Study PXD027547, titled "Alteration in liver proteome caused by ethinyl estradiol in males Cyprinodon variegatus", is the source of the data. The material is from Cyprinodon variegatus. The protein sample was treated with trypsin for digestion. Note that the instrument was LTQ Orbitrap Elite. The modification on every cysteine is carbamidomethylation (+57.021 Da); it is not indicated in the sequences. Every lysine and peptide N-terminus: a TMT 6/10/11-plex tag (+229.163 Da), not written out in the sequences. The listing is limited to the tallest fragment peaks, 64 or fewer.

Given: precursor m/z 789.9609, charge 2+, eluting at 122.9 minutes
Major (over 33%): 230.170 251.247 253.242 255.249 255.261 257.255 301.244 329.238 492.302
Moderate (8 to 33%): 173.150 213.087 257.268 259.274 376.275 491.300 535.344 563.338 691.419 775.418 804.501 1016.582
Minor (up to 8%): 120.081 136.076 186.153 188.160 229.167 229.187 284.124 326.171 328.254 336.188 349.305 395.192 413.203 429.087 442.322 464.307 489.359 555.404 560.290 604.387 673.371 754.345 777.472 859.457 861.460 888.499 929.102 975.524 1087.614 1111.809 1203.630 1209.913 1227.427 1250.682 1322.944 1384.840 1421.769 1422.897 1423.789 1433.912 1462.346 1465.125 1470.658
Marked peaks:
immonium Y 136.076
whole tag 230.170
internal APD 284.124
a(1) 301.244
internal PDL 326.171
b(1) 329.238
y(1) 376.275
internal PDLS 413.203
a(2) 464.307
y(2) 491.300
b(2) 492.302
a(3) 535.344
b(3) 563.338
y(3) 604.387
y(4) 691.419
b(5) 775.418
y(5) 804.501
b(6) 888.499
y(7) 1016.582
y(8) 1087.614
y(9) 1250.682
Rank 1: VYAPDLSIDK (confidence 99%)
Molecular formula: C67[13C]8H121N13[15N]2O21
Calculated monoisotopic mass: 1577.9071 Da
Mass error: +0.1 ppm
Share of listed intensity explained: 45%
Bond coverage: 8 of 9
Protein match: Gamma-interferon-inducible lysosomal thiol reductase (A0A3Q2FJI5)
Position in protein: 146-155